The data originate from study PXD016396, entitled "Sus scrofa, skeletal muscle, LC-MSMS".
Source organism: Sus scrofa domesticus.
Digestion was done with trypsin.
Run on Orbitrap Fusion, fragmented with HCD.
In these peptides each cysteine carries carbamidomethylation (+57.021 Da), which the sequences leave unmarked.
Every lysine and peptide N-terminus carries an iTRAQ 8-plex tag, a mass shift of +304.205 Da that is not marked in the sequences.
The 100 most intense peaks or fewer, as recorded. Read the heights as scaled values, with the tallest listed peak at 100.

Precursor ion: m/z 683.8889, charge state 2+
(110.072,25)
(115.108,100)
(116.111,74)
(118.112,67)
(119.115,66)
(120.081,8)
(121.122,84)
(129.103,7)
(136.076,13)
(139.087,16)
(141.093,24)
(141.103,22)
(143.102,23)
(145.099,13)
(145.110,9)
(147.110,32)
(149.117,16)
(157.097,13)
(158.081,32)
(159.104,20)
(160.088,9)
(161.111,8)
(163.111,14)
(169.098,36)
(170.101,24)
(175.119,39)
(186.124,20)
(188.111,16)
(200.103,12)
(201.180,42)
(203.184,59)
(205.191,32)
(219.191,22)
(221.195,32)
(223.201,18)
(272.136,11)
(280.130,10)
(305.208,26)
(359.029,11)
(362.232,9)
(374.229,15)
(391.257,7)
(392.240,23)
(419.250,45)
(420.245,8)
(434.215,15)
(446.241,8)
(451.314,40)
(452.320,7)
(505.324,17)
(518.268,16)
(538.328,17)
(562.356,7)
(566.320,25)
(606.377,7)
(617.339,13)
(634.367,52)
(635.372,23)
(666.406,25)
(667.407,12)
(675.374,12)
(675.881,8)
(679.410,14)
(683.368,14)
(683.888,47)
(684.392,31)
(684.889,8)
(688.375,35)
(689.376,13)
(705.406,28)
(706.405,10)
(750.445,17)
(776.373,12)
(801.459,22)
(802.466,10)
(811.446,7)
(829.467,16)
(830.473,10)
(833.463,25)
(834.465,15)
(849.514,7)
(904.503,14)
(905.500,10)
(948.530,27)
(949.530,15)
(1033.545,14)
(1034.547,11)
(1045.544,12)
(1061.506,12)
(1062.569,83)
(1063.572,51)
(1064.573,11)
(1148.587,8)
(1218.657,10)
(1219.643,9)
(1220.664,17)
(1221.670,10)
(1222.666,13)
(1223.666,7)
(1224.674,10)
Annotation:
175.119	y1
518.268	y5
617.339	y6
688.375	y7
801.459	y8
948.530	y9
566.320	b2
679.410	b3
750.445	b4
849.514	b5
272.136	y2-NH3
391.257	a1
538.328	a2
675.374	parent-NH3^2+
683.888	parent^2+
115.108	reporter
116.111	reporter
118.112	reporter
119.115	reporter
121.122	reporter
675.881	parent-NH3^2+ isotope
684.392	parent^2+ isotope
684.889	parent^2+ 2nd isotope
689.376	y7 isotope
802.466	y8 isotope
949.530	y9 isotope
Possible sequences:
  NFIAVSAANR, confident, 99%
Theoretical neutral mass: 1365.7672 Da | Error: -2.9 ppm | Share of listed intensity explained: 36% | Backbone bonds with an ion: 6 of 9 | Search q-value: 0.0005 | Measured neutral mass: 1365.763 Da